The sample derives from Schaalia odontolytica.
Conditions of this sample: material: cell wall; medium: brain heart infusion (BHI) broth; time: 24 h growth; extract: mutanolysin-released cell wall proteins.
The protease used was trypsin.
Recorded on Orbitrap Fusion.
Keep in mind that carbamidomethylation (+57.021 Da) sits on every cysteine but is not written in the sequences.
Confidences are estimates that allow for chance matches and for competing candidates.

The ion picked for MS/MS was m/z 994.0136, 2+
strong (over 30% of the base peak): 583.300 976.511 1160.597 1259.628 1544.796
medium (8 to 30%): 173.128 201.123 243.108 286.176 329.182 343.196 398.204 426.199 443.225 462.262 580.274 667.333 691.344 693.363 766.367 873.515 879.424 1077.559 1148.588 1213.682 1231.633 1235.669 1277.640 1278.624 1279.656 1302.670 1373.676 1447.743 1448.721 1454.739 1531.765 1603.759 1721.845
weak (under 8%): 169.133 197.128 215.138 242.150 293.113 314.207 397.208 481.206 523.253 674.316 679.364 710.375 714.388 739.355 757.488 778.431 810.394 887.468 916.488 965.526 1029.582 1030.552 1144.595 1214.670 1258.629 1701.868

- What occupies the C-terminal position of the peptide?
  Alanine [A].

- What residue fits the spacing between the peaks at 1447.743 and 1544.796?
  Taking the difference yields 97.053, in agreement with proline (P), residue mass 97.053.

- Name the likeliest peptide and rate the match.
  SLQNPGIEATPIHIDDPVA (0.99)

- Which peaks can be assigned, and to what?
  y(3) (286.176); y(7) (766.367); y(9) (976.511); y(10) (1077.559); y(11) (1148.588); y(12) (1277.640); y(14) (1447.743); y(15) (1544.796); b(2) (201.123); b(3) (329.182); b(4) (443.225); y(12)-H2O (1259.628); b(4)-NH3 (426.199); b(5)-NH3 (523.253); b(6)-NH3 (580.274); b(7)-NH3 (693.363); a(2) (173.128); internal PV-CO (169.133); internal PV (197.128); internal LQ (242.150); internal QN (243.108); internal PGIE (397.208); internal HIDD (481.206); internal PIHIDD (691.344)

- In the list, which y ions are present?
  y3, y7, y9, y10, y11, y12, y14 and y15.

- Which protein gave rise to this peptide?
  6-phosphofructokinase (APY09_00575, A0A0V8RXX3), residues 733 to 751.